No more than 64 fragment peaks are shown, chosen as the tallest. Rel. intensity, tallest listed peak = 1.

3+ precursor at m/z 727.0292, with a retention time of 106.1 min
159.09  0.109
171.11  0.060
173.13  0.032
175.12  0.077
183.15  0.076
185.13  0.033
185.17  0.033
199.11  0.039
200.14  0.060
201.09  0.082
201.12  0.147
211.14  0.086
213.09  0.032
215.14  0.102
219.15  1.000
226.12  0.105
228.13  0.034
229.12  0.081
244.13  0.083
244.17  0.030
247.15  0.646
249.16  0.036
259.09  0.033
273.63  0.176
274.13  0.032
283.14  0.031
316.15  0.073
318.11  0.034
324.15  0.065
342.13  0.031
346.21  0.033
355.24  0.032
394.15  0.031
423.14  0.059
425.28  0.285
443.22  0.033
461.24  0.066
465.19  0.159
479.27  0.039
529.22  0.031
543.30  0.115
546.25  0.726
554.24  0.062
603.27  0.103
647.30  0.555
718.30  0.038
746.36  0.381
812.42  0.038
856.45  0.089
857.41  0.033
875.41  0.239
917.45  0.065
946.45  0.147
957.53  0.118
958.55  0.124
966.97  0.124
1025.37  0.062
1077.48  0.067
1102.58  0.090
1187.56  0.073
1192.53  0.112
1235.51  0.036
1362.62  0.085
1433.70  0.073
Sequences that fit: {"FVVDIDKGIDMAEVTPNC(+57.02)R": "99%"}
Chemical formula: C93H151N25O31S2 | Matched intensity: 66% | Bond coverage: 11 of 18 | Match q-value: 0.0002 | From protein: 26S proteasome regulatory subunit 8 (NEMVEDRAFT_v1g196829, A7RGH4) | Position in protein: 87-105 | Taxon: Nematostella vectensis | Order not shown by the fragments: F1-V2, I5-K7, G8-D10, P16-C18
Peaks accounted for:
ion	m/z
y(1) +R	175.12
y(4) +PNC(+57.02)	546.25
y(4)^2	273.63
y(5) +T	647.30
y(5)^2	324.15
y(6) +V	746.36
y(7) +E	875.41
y(8) +A	946.45
y(9) +M	1077.48
y(12) +GID	1362.62
y(17)^2	966.97
b(2) +FV	247.15
b(3) +V	346.21
b(4) +D	461.24
b(10)	1102.58
b(13) +MAE	1433.70
y(4)-NH3	529.22
a(2)	219.15
internal-GI	171.11
internal-VT-CO	173.13
internal-TP	199.11
internal-AE	201.09
internal-VT	201.12
internal-DI	229.12
internal-DK	244.13
internal-DMA	318.11

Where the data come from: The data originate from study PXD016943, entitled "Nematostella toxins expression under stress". Sample from Nematostella vectensis. The sample: material: whole polyps (3 females pooled); strain: North Carolina population; treatment: control (20 °C, normal conditions). The enzyme used for digestion was trypsin. Recorded with HCD fragmentation (instrument: Q Exactive).